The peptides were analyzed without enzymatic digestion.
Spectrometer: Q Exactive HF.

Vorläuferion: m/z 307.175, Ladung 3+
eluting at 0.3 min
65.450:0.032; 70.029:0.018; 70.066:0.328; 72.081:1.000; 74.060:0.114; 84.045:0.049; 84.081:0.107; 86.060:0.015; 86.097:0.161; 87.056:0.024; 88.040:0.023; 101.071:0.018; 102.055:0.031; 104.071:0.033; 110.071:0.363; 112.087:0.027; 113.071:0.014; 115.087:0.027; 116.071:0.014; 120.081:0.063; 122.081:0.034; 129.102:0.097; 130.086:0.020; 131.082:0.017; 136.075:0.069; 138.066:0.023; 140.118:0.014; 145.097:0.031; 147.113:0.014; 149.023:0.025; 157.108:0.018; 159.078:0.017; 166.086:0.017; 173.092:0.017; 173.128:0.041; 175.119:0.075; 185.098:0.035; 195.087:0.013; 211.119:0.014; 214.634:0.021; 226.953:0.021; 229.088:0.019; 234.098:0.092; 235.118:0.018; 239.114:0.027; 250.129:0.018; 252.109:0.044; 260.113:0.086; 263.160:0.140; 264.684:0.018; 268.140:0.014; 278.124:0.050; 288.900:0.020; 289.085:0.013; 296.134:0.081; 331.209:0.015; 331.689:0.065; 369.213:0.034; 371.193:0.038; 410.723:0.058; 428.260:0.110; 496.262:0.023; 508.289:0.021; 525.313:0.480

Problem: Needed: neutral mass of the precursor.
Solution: Taking the proton mass 1.00728 off the m/z and then multiplying by 3 gives 918.503 Da.

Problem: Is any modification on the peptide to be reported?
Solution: No reportable modification.

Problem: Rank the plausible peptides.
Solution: VGTHPPVGR
P(correct): 99%

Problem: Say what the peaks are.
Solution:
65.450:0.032 unknown; 70.029:0.018 unknown; 70.066:0.328 imm. P; 72.081:1.000 imm. V; 74.060:0.114 imm. T; 84.045:0.049 unknown; 84.081:0.107 unknown; 86.060:0.015 unknown; 86.097:0.161 unknown; 87.056:0.024 unknown; 88.040:0.023 unknown; 101.071:0.018 unknown; 102.055:0.031 unknown; 104.071:0.033 unknown; 110.071:0.363 imm. H; 112.087:0.027 imm. R-NH3; 113.071:0.014 unknown; 115.087:0.027 unknown; 116.071:0.014 unknown; 120.081:0.063 unknown; 122.081:0.034 unknown; 129.102:0.097 a2; 130.086:0.020 unknown; 131.082:0.017 GT-CO internal; 136.075:0.069 unknown; 138.066:0.023 unknown; 140.118:0.014 unknown; 145.097:0.031 unknown; 147.113:0.014 unknown; 149.023:0.025 unknown; 157.108:0.018 y1-H2O; 159.078:0.017 GT internal; 166.086:0.017 unknown; 173.092:0.017 unknown; 173.128:0.041 unknown; 175.119:0.075 y1; 185.098:0.035 unknown; 195.087:0.013 unknown; 211.119:0.014 TH-CO internal; 214.634:0.021 y4++; 226.953:0.021 unknown; 229.088:0.019 unknown; 234.098:0.092 unknown; 235.118:0.018 HP internal; 239.114:0.027 TH internal; 250.129:0.018 unknown; 252.109:0.044 unknown; 260.113:0.086 unknown; 263.160:0.140 y5++; 264.684:0.018 unknown; 268.140:0.014 unknown; 278.124:0.050 GTH-H2O internal; 288.900:0.020 unknown; 289.085:0.013 unknown; 296.134:0.081 GTH internal; 331.209:0.015 y3; 331.689:0.065 y6++; 369.213:0.034 unknown; 371.193:0.038 unknown; 410.723:0.058 y8++; 428.260:0.110 y4; 496.262:0.023 unknown; 508.289:0.021 y5-NH3; 525.313:0.480 y5

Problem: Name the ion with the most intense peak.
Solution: The annotation at m/z 72.081 is imm. V, which stands for the immonium ion of valine.

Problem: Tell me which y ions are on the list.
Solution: y1, y3, y4, y5, y6 and y8.

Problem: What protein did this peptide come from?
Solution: Cortactin-binding protein 2 (CTTNBP2, Q8WZ74), residues 518 to 526.

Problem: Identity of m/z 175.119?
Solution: That's y1 at m/z 175.119, in other words the last residue (R), charge 1+.